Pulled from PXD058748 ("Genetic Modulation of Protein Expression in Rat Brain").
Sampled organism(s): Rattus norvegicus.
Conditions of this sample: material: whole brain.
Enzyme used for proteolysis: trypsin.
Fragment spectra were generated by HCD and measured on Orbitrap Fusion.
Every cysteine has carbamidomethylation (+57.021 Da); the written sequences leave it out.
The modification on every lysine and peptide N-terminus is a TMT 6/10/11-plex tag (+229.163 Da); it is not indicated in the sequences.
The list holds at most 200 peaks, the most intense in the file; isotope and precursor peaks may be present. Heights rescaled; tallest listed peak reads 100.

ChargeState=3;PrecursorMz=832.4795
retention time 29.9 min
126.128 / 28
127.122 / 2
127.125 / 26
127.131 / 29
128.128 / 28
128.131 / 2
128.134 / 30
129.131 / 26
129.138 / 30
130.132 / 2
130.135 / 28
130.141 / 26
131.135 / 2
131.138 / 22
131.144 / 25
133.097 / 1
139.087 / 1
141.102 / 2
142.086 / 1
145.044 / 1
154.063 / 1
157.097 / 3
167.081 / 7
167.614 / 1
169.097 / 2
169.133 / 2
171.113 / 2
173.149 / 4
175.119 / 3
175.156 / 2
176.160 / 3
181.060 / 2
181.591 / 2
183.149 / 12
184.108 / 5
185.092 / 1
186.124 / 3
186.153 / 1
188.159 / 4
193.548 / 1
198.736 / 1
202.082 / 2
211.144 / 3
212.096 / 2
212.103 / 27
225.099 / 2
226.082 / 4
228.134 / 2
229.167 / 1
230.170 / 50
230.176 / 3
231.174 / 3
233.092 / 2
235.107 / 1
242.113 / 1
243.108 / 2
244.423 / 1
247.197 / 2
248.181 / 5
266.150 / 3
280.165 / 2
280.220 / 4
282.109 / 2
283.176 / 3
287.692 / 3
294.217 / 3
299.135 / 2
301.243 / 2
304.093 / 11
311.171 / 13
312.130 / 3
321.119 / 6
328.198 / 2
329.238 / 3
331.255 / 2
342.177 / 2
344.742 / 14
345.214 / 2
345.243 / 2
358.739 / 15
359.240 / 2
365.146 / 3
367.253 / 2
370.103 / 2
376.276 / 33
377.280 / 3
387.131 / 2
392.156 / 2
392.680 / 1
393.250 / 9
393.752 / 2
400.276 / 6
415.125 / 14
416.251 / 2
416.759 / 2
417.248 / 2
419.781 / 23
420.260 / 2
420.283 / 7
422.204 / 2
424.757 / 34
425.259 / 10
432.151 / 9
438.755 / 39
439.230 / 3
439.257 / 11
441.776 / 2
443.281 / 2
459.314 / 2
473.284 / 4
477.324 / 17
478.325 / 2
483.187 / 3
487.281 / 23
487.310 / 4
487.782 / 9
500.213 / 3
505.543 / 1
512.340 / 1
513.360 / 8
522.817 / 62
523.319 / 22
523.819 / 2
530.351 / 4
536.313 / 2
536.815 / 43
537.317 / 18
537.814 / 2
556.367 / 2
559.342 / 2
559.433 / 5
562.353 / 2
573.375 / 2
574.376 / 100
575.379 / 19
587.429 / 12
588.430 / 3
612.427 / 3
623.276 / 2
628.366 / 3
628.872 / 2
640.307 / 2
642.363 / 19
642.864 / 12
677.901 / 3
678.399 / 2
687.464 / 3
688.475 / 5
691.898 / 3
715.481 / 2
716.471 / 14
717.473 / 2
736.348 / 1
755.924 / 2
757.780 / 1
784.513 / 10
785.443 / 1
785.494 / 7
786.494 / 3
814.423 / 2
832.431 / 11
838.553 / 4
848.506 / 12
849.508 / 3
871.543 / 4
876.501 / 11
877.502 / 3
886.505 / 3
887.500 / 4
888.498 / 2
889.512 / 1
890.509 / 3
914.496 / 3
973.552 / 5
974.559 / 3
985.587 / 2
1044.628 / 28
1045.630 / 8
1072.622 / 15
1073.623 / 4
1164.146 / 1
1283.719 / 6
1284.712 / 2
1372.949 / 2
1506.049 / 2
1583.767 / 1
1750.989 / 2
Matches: {"KECPVPNVQNSPIPTK": 0.99}
Modified residues: only the fixed ones
Molecular formula: C102[13C]12H190N25[15N]3O31S
Error: -0.8 ppm
Cleavages seen: 14 of 15
Observed mass: 2494.417 Da
Order not shown by the fragments: P6-N7
Fragment assignments: {"126.128": "reporter", "127.122": "reporter", "127.125": "reporter", "127.131": "reporter", "128.128": "reporter", "128.131": "reporter", "128.134": "reporter", "129.131": "reporter", "129.138": "reporter", "130.132": "reporter", "130.135": "reporter", "130.141": "reporter", "131.135": "reporter", "131.138": "reporter", "131.144": "reporter", "157.097": "internal SP-CO", "167.081": "internal SP-H2O", "183.149": "internal PI-CO", "184.108": "internal PN-CO", "185.092": "internal SP", "202.082": "internal NS", "211.144": "internal PI", "212.103": "internal PN", "228.134": "internal VQ", "230.170": "cleaved tag", "231.174": "cleaved tag 13C", "243.108": "internal QN", "287.692": "y3^2+", "294.217": "b1^2+", "299.135": "internal NSP", "311.171": "internal VPN", "342.177": "internal NVQ", "358.739": "b2^2+", "359.240": "b2^2+ 13C", "376.276": "y1", "377.280": "y1 13C", "387.131": "internal ECP", "438.755": "b3^2+", "439.230": "internal PNVQ", "439.257": "b3^2+ 13C", "459.314": "y2-H2O", "477.324": "y2", "478.325": "y2 13C", "487.281": "b4^2+", "487.782": "b4^2+ 13C", "536.815": "b5^2+", "537.317": "b5^2+ 13C", "537.814": "b5^2+ 13C2", "556.367": "y3-H2O", "559.433": "a1", "574.376": "y3", "575.379": "y3 13C", "587.429": "b1", "588.430": "b1 13C", "640.307": "internal PNVQNS", "642.363": "b7^2+", "642.864": "b7^2+ 13C", "687.464": "y4", "688.475": "a2", "691.898": "b8^2+", "716.471": "b2", "717.473": "b2 13C", "755.924": "b9^2+", "784.513": "y5", "848.506": "a3", "849.508": "a3 13C", "871.543": "y6", "876.501": "b3", "877.502": "b3 13C", "973.552": "b4", "974.559": "b4 13C", "985.587": "y7", "1044.628": "a5", "1045.630": "a5 13C", "1072.622": "b5", "1073.623": "b5 13C", "1283.719": "b7", "1284.712": "b7 13C"}